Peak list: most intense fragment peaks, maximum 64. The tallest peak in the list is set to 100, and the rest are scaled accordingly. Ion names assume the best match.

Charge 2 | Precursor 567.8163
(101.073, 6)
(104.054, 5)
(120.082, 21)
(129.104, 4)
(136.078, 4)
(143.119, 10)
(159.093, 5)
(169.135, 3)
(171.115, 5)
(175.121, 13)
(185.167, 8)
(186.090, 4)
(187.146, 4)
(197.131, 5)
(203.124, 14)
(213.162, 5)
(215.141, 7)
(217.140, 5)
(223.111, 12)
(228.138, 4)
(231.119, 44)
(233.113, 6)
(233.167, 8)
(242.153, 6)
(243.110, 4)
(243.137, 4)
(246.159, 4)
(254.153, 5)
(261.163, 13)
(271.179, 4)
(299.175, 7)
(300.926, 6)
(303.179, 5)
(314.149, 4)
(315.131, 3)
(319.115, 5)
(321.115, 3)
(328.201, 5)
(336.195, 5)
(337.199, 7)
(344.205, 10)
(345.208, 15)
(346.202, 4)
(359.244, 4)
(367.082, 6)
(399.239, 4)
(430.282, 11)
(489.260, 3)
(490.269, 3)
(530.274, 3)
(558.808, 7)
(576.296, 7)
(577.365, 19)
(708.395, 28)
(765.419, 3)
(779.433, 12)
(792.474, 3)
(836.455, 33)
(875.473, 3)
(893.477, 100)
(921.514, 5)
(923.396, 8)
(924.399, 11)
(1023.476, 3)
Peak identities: 175.121 is y1, 246.159 is y2, 359.244 is y3, 430.282 is y4, 708.395 is y6, 779.433 is y7, 836.455 is y8, 893.477 is y9, 242.153 is b3, 299.175 is b4, 101.073 is a2, 271.179 is a4, 558.808 is precursor-H2O++, 143.119 is int. GI-CO, 171.115 is int. GI, 186.090 is int. GGA, 228.138 is int. GIG, 104.054 is imm M, 120.082 is imm F
Leading candidate: AGIGGAMFALAR, 99%
Modifications: none
Precursor error: +14.5 ppm
Bonds covered: 8 of 11
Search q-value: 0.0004
Measured neutral mass: 1133.618 Da
Order not fixed by the main ion series: A1-I3, M7-F8

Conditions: The sample: material: bacterial cells; medium: meat simulation medium; time: exponential growth phase. Digestion: trypsin. MS instrument: Q Exactive HF-X | fragmentation: HCD.